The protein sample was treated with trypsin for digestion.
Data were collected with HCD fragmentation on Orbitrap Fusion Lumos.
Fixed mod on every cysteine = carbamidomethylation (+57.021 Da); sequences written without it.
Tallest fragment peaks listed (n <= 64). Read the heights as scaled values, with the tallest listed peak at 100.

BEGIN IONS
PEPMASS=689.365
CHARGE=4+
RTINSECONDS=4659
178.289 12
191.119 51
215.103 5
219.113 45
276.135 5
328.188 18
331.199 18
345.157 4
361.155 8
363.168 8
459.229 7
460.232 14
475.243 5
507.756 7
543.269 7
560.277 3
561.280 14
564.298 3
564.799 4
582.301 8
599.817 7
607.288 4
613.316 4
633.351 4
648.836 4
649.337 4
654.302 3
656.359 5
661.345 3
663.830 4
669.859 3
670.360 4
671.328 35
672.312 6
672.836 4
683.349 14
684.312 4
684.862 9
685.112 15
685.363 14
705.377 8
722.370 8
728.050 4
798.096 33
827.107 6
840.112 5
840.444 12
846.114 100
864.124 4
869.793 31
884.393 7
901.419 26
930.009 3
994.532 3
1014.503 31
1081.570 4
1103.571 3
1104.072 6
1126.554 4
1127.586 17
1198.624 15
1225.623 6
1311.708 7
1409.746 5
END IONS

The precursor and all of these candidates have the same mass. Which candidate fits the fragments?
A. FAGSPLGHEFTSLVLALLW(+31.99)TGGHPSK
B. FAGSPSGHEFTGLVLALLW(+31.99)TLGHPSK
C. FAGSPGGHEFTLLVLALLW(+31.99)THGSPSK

FAGSPLGHEFTSLVLALLW(+31.99)TGGHPSK, labeled A. Number of matched b and y ions: 24 for A, 8 for B and 9 for C.

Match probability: 0.90
Annotation: y3 331.199 | y6 582.301 | y7 683.349 | y8 901.419 | y9 1014.503 | y9++ 507.756 | y10 1127.586 | y10++ 564.298 | y11 1198.624 | y11++ 599.817 | y12 1311.708 | y12++ 656.359 | y17++ 930.009 | y18++ 994.532 | y20+++ 728.050 | y22+++ 798.096 | y23+++ 827.107 | y24+++ 846.114 | y25+++ 869.793 | b2 219.113 | b3 276.135 | b4 363.168 | b13++ 672.836 | b14++ 722.370 | y8-NH3 884.393 | b4-H2O 345.157 | b12-H2O++ 607.288 | b13-H2O++ 663.830 | a2 191.119 | prec-H2O++++ 684.862 | prec-NH3++++ 685.112 | y10++ 13C 564.799 | prec-NH3++++ 13C 685.363